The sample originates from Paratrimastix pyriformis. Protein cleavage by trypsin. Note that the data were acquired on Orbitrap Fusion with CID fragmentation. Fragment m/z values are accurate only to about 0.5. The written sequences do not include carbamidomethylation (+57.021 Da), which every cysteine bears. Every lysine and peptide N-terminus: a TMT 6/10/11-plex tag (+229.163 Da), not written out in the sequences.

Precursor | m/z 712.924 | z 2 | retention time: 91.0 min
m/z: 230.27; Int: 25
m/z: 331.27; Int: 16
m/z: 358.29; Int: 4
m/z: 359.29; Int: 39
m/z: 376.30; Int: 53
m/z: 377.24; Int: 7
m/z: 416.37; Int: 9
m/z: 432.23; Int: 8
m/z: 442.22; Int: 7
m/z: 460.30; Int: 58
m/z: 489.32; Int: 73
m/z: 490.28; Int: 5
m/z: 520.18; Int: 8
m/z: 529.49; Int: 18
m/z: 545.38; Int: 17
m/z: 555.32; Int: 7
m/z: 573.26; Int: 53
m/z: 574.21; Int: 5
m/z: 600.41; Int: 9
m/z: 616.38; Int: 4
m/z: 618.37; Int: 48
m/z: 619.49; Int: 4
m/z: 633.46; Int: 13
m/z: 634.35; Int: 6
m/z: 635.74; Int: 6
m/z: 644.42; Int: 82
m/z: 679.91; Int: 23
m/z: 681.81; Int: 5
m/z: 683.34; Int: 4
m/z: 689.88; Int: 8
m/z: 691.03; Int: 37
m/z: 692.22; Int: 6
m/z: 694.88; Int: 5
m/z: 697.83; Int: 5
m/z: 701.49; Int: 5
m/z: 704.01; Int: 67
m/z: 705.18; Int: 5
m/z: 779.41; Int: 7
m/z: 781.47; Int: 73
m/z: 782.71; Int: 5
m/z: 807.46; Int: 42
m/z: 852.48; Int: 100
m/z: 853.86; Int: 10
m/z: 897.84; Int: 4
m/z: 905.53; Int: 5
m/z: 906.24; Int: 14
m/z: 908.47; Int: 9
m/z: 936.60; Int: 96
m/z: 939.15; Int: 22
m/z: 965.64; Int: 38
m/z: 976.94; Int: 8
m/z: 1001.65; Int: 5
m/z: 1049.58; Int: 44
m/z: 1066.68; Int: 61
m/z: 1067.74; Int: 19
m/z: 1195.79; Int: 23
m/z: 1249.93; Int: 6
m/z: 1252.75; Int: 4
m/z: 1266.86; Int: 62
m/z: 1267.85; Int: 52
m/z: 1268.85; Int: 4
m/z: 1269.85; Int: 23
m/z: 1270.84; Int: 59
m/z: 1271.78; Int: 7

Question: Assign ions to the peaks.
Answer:
331.27: a1
358.29: y1-18
359.29: b1
376.30: y1
377.24: y1 M+1
432.23: a2
442.22: b2-18
460.30: b2
489.32: y2
490.28: y2 M+1
545.38: a3
555.32: b3-18
573.26: b3
574.21: b3 M+1
600.41: y3-18
616.38: a4
618.37: y3
619.49: y3 M+1
644.42: b4
704.01: p-18^2
779.41: a5
781.47: y4
807.46: b5
852.48: y5
908.47: a6
936.60: b6
965.64: y6
1049.58: b7
1066.68: y7
1067.74: y7 M+1

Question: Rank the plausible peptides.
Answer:
- ETIAYEIK, probability 99%

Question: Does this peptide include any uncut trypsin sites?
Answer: None present.

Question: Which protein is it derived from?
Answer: Sodium:proton antiporter (PAPYR_11688, A0ABQ8U5Q8), residues 476 to 483.

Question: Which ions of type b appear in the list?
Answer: b1, b2, b3, b4, b5, b6 and b7.